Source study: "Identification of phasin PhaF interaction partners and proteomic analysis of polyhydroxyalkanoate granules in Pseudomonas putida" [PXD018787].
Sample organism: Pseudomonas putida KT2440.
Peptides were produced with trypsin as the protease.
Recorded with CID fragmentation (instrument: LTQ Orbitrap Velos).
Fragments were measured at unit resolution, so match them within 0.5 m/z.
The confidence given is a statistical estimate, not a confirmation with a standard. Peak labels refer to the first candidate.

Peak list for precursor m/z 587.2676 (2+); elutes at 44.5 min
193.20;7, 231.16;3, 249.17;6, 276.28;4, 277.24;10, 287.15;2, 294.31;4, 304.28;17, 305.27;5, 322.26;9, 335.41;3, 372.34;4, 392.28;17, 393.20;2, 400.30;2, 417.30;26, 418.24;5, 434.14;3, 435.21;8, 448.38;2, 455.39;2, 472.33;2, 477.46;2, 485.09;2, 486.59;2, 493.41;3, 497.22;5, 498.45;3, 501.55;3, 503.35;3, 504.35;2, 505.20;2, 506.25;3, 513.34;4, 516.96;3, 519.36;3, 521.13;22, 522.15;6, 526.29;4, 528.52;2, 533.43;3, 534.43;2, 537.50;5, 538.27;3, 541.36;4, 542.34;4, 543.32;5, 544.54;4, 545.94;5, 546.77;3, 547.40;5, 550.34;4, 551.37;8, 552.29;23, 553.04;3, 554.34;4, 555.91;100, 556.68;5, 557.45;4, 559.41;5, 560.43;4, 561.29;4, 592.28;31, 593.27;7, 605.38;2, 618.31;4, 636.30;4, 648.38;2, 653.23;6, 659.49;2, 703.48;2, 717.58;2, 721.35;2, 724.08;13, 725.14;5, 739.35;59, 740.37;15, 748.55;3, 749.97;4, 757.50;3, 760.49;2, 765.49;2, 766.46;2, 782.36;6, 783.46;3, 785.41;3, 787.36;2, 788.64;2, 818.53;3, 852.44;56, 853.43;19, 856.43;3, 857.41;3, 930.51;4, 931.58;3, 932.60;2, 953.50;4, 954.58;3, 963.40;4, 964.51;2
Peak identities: 392.28 = y3 +GC[Carbamidomethyl]R | 521.13 = y4 +E | 592.28 = y5 +A | 739.35 = y6 +F | 852.44 = y7 +L | 953.50 = y8 +T | 322.26 = b2 +[Carbamidomethyl]-YT | 435.21 = b3 +L | 782.36 = b6 +FAE | 721.35 = y6-18 | 304.28 = b2-18 | 417.30 = b3-18 | 193.20 = a1 | 393.20 = y3 isotope | 418.24 = b3-18 isotope | 522.15 = y4 isotope | 593.27 = y5 isotope | 740.37 = y6 isotope | 783.46 = b6 isotope | 853.43 = y7 isotope | 954.58 = y8 isotope
Suggested sequence: [Carbamidomethyl]-YTLFAEGC[Carbamidomethyl]R (0.85)
Theoretical neutral mass: 1172.5284 Da; Share of listed intensity explained: 45%; Bonds covered: 6 of 8; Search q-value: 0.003; Observed mass: 1172.521 Da